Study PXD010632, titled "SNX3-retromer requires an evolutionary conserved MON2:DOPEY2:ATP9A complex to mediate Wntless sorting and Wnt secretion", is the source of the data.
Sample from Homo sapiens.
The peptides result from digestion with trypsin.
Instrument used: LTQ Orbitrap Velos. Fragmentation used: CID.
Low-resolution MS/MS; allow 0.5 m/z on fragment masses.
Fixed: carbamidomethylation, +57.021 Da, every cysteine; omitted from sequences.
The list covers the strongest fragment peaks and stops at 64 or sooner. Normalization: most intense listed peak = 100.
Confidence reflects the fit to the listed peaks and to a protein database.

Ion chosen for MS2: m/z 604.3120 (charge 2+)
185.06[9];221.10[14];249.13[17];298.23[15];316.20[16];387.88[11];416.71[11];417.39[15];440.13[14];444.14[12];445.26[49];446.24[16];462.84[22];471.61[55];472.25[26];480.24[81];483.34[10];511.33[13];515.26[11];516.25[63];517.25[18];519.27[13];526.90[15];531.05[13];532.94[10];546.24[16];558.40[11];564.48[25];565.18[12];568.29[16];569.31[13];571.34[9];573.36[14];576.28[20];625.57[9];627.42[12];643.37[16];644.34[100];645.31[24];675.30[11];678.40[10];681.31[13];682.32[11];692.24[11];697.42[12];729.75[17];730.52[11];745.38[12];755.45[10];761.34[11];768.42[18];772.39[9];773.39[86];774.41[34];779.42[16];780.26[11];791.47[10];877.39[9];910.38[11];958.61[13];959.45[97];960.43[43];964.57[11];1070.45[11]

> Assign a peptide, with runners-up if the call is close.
{"FTWEQAFLR[+10.0083]": "secure"}

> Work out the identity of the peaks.
644.34 (y5), 959.45 (y7), 773.39 (y6), 480.24 (y7²⁺), 516.25 (y4), 445.26 (y3), 960.43 (y7 isotope), 774.41 (y6 isotope), 645.31 (y5 isotope), 517.25 (y4 isotope), 249.13 (b2), 546.24 (b4-H2O), 446.24 (y3 isotope), 298.23 (y2), 221.10 (a2), 745.38 (b6-H2O), 910.38 (b7), 675.30 (b5-NH3), 692.24 (b5), 185.06 (y1)